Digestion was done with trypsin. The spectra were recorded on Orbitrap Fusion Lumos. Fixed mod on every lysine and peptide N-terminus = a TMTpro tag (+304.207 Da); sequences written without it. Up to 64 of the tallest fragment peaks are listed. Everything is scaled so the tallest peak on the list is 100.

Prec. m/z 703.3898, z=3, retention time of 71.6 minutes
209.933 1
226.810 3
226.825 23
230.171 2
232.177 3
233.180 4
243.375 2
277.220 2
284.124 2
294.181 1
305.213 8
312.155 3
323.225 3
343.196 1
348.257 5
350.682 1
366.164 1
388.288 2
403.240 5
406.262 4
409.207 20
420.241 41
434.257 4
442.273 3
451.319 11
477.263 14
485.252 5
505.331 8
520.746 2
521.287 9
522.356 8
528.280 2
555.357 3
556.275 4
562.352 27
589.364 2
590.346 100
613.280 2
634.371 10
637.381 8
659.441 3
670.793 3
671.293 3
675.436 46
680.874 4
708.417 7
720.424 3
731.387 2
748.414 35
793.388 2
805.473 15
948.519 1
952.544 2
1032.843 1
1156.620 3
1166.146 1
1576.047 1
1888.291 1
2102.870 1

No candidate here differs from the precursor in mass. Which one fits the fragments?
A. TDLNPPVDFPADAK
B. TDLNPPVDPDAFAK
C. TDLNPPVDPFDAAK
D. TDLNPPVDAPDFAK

The peptide is TDLNPPVDFPADAK (A).

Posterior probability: 0.99
Peaks accounted for: 451.319 (y1 +K), 522.356 (y2 +A), 637.381 (y3 +D), 708.417 (y4 +A), 805.473 (y5 +P), 403.240 (y5²⁺), 952.544 (y6 +F), 680.874 (y10²⁺), 406.262 (b1 +T), 521.287 (b2 +D), 634.371 (b3 +L), 748.414 (b4 +N), 1156.620 (b8), 505.331 (y2-NH3), 731.387 (b4-NH3), 720.424 (a4), 284.124 (int PAD), 294.181 (int PPV), 312.155 (int PVD), 409.207 (int PPVD), 556.275 (int PPVDF), 305.213 (tag ion)